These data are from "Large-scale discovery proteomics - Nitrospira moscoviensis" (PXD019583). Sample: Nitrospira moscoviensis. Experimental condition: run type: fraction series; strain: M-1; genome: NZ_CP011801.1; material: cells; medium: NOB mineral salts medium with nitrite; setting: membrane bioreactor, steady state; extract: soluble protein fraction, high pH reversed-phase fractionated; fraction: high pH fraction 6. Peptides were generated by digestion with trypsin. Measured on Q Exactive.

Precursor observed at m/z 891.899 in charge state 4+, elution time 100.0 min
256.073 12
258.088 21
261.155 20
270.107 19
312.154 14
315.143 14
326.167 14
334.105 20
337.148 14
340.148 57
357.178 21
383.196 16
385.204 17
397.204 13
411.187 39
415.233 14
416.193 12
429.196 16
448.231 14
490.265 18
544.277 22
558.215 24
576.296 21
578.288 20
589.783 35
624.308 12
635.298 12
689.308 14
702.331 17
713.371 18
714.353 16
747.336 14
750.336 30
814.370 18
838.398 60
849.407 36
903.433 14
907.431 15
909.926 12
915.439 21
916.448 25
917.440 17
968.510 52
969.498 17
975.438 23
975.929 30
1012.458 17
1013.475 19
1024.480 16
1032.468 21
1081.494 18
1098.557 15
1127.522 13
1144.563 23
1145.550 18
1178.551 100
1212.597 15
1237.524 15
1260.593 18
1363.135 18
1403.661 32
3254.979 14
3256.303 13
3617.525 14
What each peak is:
ion	m/z
y2	261.16
b4	385.20
internal-PIGE	397.20
y7-NH3++	411.19
y4	490.27
internal-PIGEF	544.28
y10++	589.78
y12++	702.33
y7	838.40
y8	1024.48
y9	1081.49
b11-H2O	1098.56
y10	1178.55
y12	1403.66
Top candidate: GIVDSPIGEFTGAAPC[Carbamidomethyl]WNC[Carbamidomethyl]EPQPGWGYQTQNK
Estimated confidence: 90%
Mods: carbamidomethylation on C16 and carbamidomethylation on C19 | Elemental formula: C157H226N42O50S2 | Share of listed intensity explained: 31% | Cleavages seen: 8 of 31 | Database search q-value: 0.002 | Species: Nitrospira moscoviensis | Precursor neutral mass: 3563.567 Da | Order taken from the database: G1-D4, S5-E20, P21-Q22, G26-Q28, T29-Q30, N31-K32